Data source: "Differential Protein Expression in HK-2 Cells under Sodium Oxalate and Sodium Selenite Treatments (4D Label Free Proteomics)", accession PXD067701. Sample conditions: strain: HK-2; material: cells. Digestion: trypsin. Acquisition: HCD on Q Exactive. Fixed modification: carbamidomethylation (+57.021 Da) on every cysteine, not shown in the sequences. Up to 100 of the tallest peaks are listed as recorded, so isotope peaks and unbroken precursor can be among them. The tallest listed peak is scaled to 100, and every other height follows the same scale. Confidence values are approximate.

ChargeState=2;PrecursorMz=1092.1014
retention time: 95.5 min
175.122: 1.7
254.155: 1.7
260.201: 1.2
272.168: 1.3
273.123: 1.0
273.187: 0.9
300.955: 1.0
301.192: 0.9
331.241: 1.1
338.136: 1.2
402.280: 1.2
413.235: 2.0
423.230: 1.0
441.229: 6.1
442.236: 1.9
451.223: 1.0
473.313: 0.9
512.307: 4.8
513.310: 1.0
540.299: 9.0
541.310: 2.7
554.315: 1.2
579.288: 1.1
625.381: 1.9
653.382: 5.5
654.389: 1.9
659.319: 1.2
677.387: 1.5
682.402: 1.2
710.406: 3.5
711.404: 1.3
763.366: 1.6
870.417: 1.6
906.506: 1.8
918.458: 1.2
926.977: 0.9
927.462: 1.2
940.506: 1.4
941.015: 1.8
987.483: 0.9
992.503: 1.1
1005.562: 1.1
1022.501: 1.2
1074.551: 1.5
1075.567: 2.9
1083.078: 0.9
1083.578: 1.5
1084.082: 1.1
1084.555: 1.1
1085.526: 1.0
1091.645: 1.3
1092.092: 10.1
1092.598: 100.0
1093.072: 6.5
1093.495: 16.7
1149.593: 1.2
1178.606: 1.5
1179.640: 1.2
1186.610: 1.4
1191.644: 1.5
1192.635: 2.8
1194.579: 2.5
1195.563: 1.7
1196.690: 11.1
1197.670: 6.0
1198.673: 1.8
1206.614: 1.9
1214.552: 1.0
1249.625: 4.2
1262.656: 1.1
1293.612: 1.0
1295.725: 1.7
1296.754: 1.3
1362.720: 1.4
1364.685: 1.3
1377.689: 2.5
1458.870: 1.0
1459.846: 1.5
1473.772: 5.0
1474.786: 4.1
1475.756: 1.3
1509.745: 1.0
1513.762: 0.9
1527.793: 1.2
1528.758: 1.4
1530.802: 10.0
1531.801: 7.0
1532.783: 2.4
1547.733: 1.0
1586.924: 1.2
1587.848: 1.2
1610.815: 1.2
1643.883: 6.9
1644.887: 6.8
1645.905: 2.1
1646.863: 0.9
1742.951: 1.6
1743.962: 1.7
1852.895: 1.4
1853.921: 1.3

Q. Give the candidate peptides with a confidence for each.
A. VGFHVLGPNAGEVTQGFAAALK 99%

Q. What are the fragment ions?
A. 260.201 y2+, 331.241 y3+, 402.280 y4+, 473.313 y5+, 677.387 y7+, 906.506 y9+, 1005.562 y10+, 1191.644 y12+, 1262.656 y13+, 1473.772 y15+, 1530.802 y16+, 1643.883 y17+, 1742.951 y18+, 940.506 y19++, 441.229 b4+, 540.299 b5+, 653.382 b6+, 710.406 b7+, 1178.606 b12+, 926.977 b19++, 1513.762 y16-NH3+, 918.458 b19-NH3++, 413.235 a4+, 1083.078 parent-H2O++, 1083.578 parent-NH3++, 1092.092 parent++, 442.236 b4+ M+1, 654.389 b6+ M+1, 711.404 b7+ M+1, 941.015 y19++ M+1, 1084.082 parent-NH3++ M+1, 1474.786 y15+ M+1, 1531.801 y16+ M+1, 1644.887 y17+ M+1, 1743.962 y18+ M+1

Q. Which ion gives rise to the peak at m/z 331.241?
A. m/z 331.241 is due to y3+, that is, the last 3 residues (ALK), charge 1+.

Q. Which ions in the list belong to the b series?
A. b4, b5, b6, b7, b12 and b19.

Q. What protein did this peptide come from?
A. Thioredoxin reductase 1, cytoplasmic (TXNRD1, Q16881), residues 586 to 607.

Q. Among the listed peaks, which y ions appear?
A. y2, y3, y4, y5, y7, y9, y10, y12, y13, y15, y16, y17, y18 and y19.